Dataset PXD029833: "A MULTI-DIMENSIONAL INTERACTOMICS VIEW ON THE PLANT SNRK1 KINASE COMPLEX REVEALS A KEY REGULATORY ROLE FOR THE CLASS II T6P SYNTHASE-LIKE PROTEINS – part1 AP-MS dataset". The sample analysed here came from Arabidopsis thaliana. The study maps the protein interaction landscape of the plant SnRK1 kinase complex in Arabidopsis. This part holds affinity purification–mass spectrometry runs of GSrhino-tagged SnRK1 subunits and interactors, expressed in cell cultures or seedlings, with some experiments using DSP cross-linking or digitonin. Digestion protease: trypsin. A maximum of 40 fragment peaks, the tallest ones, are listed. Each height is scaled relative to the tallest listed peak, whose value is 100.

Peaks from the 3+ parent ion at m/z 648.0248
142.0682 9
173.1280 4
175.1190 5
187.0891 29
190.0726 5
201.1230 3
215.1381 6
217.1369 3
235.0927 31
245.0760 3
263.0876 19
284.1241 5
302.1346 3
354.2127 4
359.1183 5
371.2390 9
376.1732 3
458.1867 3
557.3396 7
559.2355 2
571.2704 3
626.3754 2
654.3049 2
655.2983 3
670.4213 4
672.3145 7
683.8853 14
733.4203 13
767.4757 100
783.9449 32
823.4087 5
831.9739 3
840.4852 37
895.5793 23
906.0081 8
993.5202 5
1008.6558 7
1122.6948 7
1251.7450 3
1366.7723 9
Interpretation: MMLTVDENLKPLSVPVR
Probability correct: 0.90
Competing matches: -
Modified residues: none | Molecular formula: C85H148N22O25S2 | Calculated mass: 1941.0427 Da | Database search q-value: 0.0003 | Organism: Arabidopsis thaliana | Precursor neutral mass: 1941.053 Da
Annotated peaks:
int(TV-CO) 173.1280
y1 175.1190
int(TV) 201.1230
int(LT) 215.1381
a2 235.0927
b2-H2O 245.0760
b2 263.0876
y3-NH3 354.2127
int(DEN) 359.1183
y3 371.2390
b3 376.1732
int(VDEN) 458.1867
y5 557.3396
y11++ 626.3754
y6 670.4213
y12++ 683.8853
y13++ 733.4203
y7 767.4757
y14++ 783.9449
y15-NH3++ 831.9739
y15++ 840.4852
y8 895.5793
y16++ 906.0081
y9 1008.6558
y10 1122.6948
y11 1251.7450
y12 1366.7723